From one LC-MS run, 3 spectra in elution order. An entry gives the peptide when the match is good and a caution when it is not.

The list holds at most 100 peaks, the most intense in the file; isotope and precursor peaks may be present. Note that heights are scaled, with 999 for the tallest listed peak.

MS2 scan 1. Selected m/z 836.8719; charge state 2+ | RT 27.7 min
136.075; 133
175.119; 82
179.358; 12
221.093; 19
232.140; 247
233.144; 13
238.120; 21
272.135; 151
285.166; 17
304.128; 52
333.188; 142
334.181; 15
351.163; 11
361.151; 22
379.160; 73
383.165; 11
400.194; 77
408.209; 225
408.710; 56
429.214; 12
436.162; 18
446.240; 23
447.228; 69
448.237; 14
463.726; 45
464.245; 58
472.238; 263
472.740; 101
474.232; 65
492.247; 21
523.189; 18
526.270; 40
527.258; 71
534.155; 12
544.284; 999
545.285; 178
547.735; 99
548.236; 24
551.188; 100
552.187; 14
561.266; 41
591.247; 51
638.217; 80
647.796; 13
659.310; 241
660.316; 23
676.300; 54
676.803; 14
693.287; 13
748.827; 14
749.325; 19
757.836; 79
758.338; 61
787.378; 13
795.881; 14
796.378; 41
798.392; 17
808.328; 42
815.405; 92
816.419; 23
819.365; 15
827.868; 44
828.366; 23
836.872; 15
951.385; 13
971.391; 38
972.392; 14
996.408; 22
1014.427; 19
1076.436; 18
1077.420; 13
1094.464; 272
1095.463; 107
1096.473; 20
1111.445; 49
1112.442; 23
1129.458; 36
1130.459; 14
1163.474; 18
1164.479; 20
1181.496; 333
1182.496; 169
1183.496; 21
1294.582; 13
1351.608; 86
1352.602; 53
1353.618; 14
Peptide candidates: no confident match
Neutral mass: 1671.729 Da

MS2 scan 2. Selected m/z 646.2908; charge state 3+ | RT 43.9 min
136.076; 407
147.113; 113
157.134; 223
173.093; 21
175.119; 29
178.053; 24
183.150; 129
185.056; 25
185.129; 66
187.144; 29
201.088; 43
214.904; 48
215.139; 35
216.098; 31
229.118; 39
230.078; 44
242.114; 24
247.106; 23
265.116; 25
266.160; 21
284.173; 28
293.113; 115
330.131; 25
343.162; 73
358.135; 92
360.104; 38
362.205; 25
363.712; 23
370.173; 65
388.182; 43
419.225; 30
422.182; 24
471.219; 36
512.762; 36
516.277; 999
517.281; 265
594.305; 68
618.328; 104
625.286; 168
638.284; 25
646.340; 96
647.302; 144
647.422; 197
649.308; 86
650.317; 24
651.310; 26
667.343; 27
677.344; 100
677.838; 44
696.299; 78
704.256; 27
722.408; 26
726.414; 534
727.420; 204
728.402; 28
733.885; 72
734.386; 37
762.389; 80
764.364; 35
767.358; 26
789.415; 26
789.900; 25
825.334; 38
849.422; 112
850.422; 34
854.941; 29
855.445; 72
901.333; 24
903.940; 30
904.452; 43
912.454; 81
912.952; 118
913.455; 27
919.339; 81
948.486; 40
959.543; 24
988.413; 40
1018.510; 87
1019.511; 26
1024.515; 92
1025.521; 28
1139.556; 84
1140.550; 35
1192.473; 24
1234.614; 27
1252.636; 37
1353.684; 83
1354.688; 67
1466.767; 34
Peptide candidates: {"AIDEDC[Carbamidomethyl]SQYEPIPGSQK": 0.99}
Molecular formula: C81H125N21O32S | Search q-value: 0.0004 | Neutral mass: 1935.851 Da
Assignments: 136.076 imm. Y; 147.113 y(1)+; 157.134 a(2)+; 173.093 y(3)-NH3++; 185.129 b(2)+; 216.098 int. SQ; 229.118 int. ID; 242.114 int. PGS; 265.116 int. YE-CO; 293.113 int. YE; 360.104 int. DED; 362.205 y(3)+; 363.712 y(7)++; 370.173 int. PGSQ; 419.225 y(4)+; 516.277 y(5)+; 517.281 y(5)+ M+1; 704.256 b(6)+; 726.414 y(7)+; 727.420 y(7)+ M+1; 855.445 y(8)+; 901.333 b(8)-H2O+; 919.339 b(8)+; 1018.510 y(9)+; 1019.511 y(9)+ M+1

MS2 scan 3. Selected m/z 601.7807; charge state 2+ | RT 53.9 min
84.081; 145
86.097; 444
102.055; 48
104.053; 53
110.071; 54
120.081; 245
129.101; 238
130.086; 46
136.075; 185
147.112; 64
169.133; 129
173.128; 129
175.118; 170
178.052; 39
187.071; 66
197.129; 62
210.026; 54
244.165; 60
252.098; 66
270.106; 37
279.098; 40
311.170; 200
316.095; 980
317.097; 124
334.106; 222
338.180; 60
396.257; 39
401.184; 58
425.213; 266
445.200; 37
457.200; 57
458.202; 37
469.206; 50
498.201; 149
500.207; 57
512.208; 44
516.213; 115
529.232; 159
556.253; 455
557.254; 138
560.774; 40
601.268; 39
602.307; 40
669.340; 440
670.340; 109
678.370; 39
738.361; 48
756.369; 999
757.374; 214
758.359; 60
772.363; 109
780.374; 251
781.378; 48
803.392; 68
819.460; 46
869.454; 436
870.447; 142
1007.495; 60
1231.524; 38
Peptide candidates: {"EGM[Oxidation]LSIMSYR": 0.99}
Molecular formula: C50H83N13O17S2 | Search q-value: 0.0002 | Neutral mass: 1201.547 Da
Assignments: 86.097 imm. L/I; 102.055 a(1)+; 104.053 imm. M; 136.075 imm. Y; 175.118 y(1)+; 187.071 b(2)+; 270.106 b(3)-CH4SO+; 316.095 b(3)-H2O+; 317.097 b(3)-H2O+ M+1; 334.106 b(3)+; 338.180 y(2)+; 425.213 y(3)+; 516.213 b(5)-H2O+; 556.253 y(4)+; 557.254 y(4)+ M+1; 669.340 y(5)+; 670.340 y(5)+ M+1; 738.361 y(6)-H2O+; 756.369 y(6)+; 757.374 y(6)+ M+1; 869.454 y(7)+

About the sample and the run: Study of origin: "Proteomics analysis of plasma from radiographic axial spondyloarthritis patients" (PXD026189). The sample was obtained from Homo sapiens. Plasma depleted of six abundant proteins (Hu6 affinity cartridge), short SDS-PAGE migration, single band excised, trypsin digestion, label-free LC-MS/MS on Q Exactive HF. The enzyme used for digestion was trypsin. MS/MS acquired on Q Exactive HF.